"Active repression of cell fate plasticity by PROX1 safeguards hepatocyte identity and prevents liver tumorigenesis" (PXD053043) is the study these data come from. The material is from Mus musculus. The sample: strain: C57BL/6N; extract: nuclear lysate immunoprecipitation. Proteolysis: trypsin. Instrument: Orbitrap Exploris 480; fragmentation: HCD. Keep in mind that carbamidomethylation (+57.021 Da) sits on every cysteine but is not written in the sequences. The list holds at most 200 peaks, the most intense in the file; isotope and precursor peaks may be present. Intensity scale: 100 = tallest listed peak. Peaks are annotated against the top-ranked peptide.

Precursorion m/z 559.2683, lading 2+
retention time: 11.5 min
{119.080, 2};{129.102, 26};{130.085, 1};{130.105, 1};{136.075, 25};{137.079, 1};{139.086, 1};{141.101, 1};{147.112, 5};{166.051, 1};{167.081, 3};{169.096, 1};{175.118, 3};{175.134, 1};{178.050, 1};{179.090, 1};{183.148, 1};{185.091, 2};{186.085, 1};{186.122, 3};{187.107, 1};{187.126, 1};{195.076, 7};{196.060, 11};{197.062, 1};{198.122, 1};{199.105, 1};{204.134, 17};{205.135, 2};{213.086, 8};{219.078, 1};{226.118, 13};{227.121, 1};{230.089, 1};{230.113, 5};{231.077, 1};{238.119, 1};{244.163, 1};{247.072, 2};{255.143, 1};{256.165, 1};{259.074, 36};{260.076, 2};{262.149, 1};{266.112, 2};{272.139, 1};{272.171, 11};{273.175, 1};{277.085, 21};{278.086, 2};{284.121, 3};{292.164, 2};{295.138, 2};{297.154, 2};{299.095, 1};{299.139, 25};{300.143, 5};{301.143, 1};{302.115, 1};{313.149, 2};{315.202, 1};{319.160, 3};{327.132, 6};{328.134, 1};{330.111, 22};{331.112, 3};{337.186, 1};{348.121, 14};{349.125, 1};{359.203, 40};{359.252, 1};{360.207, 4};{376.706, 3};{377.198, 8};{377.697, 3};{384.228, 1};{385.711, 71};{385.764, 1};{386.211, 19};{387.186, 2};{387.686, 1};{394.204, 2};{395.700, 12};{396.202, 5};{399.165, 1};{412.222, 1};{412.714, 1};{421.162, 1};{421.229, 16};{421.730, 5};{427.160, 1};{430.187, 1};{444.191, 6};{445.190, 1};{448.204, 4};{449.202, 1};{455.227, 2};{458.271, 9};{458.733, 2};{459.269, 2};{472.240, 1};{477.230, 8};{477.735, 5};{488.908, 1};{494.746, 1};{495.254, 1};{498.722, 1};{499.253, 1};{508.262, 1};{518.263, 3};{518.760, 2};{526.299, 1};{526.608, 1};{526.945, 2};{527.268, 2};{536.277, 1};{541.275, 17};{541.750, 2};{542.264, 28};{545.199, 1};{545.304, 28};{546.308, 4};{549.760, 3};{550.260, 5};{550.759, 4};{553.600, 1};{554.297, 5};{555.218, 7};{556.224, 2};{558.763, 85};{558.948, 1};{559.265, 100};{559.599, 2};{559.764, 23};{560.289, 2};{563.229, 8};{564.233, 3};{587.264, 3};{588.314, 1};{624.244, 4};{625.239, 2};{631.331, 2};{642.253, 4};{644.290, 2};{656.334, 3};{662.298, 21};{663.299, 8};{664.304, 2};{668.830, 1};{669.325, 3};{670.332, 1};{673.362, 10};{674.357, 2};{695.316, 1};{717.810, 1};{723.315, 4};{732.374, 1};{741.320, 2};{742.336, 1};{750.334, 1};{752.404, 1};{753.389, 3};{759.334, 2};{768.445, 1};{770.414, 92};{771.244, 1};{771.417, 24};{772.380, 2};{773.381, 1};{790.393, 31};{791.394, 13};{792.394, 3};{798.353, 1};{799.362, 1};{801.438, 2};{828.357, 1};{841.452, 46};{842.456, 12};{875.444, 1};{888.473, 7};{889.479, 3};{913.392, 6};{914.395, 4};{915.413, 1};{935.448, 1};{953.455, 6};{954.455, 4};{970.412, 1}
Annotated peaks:
  175.118 y1 +R
  272.171 y2 +P
  359.203 y3 +S
  458.271 y4 +V
  545.304 y5 +S
  673.362 y6 +Q
  337.186 y6^2
  770.414 y7 +P
  385.711 y7^2
  841.452 y8 +A
  421.229 y8^2
  494.746 y9^2 +M(ox)
  277.085 b2 +EM(ox)
  348.121 b3 +A
  759.334 b7
  255.143 y2-NH3
  656.334 y6-NH3
  752.404 y7-H2O
  753.389 y7-NH3
  376.706 y7-H2O^2
  377.198 y7-NH3^2
  412.222 y8-H2O^2
  412.714 y8-NH3^2
  213.086 b2-CH4SO
  259.074 b2-H2O
  284.121 b3-CH4SO
  330.111 b3-H2O
  427.160 b4-H2O
  555.218 b5-H2O
  642.253 b6-H2O
  741.320 b7-H2O
  828.357 b8-H2O
  527.268 p-CH4SO^2
  550.260 p-H2O^2
  559.265 p^2
  141.101 int(AP-CO)
  167.081 int(SP-H2O)
  169.096 int(AP)
  185.091 int(SP)
  187.107 int(SV)
  198.122 int(PQ-CO)
  219.078 int(M(ox)A)
  226.118 int(PQ)
  295.138 int(PQS-H2O)
  297.154 int(APQ)
  313.149 int(PQS)
  444.191 int(M(ox)APQ)
  499.253 int(PQSVS)
  227.121 int(PQ)+i
  260.076 b2-H2O+i
  273.175 y2+i
  278.086 b2+i
  331.112 b3-H2O+i
  349.125 b3+i
  360.207 y3+i
  377.697 y7-NH3^2+i
  386.211 y7^2+i
  421.730 y8^2+i
  445.190 int(M(ox)APQ)+i
  459.269 y4+i
  546.308 y5+i
  550.759 p-H2O^2+i
  556.224 b5-H2O+i
  559.764 p^2+i
  771.417 y7+i
  842.456 y8+i
Best candidate: EM(ox)APQSVSPR
ID confidence: secure
Mods: oxidation on M2
Formula: C45H76N14O17S
Calculated monoisotopic mass: 1116.5234 Da
Share of listed intensity explained: 57%
Backbone bonds with an ion: 9 of 9
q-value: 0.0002